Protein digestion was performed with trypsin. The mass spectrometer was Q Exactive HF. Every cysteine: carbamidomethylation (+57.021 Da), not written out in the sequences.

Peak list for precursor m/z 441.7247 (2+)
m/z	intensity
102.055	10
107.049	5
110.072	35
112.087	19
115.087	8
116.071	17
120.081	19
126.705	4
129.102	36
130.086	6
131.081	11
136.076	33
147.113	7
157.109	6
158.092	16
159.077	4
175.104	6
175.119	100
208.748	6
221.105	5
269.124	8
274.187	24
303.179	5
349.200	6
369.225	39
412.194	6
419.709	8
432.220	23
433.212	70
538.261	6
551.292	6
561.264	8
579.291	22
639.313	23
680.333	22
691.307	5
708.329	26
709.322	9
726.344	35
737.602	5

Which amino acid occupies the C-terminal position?
R = arginine.

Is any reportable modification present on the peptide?
No, there is none to report.

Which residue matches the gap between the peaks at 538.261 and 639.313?
The spacing of 101.052 matches threonine (T), whose residue mass is 101.048.

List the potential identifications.
RSTSFER
Probability correct: 99%

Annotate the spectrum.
{"y1+": 175.119, "y4+": 538.261, "y5+": 639.313, "y6+": 726.344, "b4+": 432.220, "b5+": 579.291, "b6+": 708.329, "y1-H2O+": 157.109, "y1-NH3+": 158.092, "y6-NH3+": 709.322, "b6-NH3+": 691.307, "a5+": 551.292, "a6+": 680.333, "precursor-NH3++": 433.212, "imm E": 102.055, "imm R-NH3": 112.087, "imm F": 120.081}

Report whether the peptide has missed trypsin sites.
1 found, after R1.

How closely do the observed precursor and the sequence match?
Since the calculated m/z is 441.7250, the error works out to -0.8 ppm.

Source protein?
Band 4.1-like protein 5 (EPB41L5, Q9HCM4), residues 363 to 369.

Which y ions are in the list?
y1, y4, y5 and y6.